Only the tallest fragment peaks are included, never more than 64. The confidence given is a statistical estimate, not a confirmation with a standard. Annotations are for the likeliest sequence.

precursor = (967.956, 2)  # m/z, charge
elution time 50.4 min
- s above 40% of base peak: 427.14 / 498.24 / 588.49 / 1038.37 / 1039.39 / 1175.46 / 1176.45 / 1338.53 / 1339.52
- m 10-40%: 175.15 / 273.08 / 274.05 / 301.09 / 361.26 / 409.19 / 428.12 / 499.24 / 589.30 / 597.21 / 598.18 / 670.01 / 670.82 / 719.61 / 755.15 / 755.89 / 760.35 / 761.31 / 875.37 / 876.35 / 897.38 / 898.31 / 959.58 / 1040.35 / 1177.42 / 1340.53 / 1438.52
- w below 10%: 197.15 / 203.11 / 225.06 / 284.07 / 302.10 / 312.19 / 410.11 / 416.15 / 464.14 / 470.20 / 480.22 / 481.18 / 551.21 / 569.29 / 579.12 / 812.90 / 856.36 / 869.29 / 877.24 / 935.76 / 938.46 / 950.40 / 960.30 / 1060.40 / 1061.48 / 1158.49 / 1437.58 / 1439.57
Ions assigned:
175.15 y1 +R
274.05 y2 +V
361.26 y3 +S
498.24 y4 +H
760.35 y6 +YV
875.37 y7 +D
1038.37 y8 +Y
1175.46 y9 +H
1338.53 y10 +Y
755.15 y12^2+ +AV
856.36 y14^2+ +SD
225.06 b2 +[Gln->pyro-Glu]-QL
312.19 b3 +S
427.14 b4 +D
897.38 b8
1060.40 b9 +Y
409.19 b4-18
197.15 a2
284.07 a3
470.20 a5
569.29 a6
869.29 a8
481.18 b5-17 or y4-17
588.49 y9^2+ or b10^2+
597.21 b6 or y5
670.01 y10^2+ or b11^2+
719.61 y11^2+ or b12^2+
1437.58 b12 or y11
428.12 b4 isotope
499.24 y4 isotope
761.31 y6 isotope
898.31 b8 isotope
Ranking: {"[Gln->pyro-Glu]-QLSDAVYHYDYVHSVR": "very strong"}
Chemical formula: C88H123N23O27
Calculated mass: 1933.8959 Da
Explained intensity: 60%
Cleavages seen: 12 of 15
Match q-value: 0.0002
From protein: Nebulin (NEB, P20929)
Residues: 6609-6624

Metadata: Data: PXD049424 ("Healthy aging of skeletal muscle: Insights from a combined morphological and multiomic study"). The sample analysed here came from Homo sapiens. Sample details: material: skeletal muscle biopsy; clinical group: healthy (no neuromuscular disorder); extract: whole tissue protein lysate, tryptic digest. The proteins were cleaved with trypsin. Instrument = Orbitrap Fusion Lumos; fragmentation = HCD. Fragments were measured at unit resolution, so match them within 0.5 m/z.